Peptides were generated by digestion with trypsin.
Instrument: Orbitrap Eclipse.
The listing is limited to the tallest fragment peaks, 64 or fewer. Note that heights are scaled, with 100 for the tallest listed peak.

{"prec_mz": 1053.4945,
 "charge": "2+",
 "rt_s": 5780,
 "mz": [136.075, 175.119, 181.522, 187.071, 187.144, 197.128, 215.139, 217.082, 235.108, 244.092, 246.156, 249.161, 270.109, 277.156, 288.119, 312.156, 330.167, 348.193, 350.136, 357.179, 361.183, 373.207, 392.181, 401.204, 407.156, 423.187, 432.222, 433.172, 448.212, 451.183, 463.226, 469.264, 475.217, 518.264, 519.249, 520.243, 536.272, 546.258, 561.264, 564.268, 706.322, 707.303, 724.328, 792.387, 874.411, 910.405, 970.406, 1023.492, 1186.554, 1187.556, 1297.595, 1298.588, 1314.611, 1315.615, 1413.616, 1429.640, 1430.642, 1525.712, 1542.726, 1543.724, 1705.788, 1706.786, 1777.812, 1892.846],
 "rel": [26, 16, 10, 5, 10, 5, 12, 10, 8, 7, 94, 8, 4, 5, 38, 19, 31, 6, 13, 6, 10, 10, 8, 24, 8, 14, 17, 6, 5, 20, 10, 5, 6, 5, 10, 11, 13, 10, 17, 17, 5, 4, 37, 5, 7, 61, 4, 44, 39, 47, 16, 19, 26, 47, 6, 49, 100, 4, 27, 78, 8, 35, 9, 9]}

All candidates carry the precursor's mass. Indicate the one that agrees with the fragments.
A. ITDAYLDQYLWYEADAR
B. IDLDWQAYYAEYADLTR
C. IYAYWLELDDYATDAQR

Answer A: ITDAYLDQYLWYEADAR. Matched b and y ions by option: 17 for A, 1 for B and 3 for C.

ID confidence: very strong, 99%
Labelled peaks:
y2: 246.156
y7: 910.405
y11: 1429.640
y9+i: 1187.556
y8: 1023.492
y9: 1186.554
int. TDA: 288.119
y6: 724.328
b3: 330.167
y12: 1542.726
Imm-Y: 136.075
y10: 1314.611
b4: 401.204
int. TDAY: 451.183
b3-H2O: 312.156
y10-NH3+i: 1298.588
y5: 561.264
y4: 432.222
b5: 564.268
y1: 175.119
y10-NH3: 1297.595
a5: 536.272
int. DAY: 350.136
b2: 215.139
int. YLDQ: 520.243
int. TD: 217.082
y3: 361.183
a4: 373.207
a2: 187.144
b5-H2O: 546.258
int. DQY: 407.156
int. AY: 235.108
int. YL-CO: 249.161
y13: 1705.788
int. YLD: 392.181
int. DQ: 244.092
int. LDQ: 357.179
int. AYL: 348.193
int. DA: 187.071
int. YL: 277.156
b2-H2O: 197.128
y6-H2O: 706.322
y12-NH3: 1525.712
int. TDA-H2O: 270.109
y6-NH3: 707.303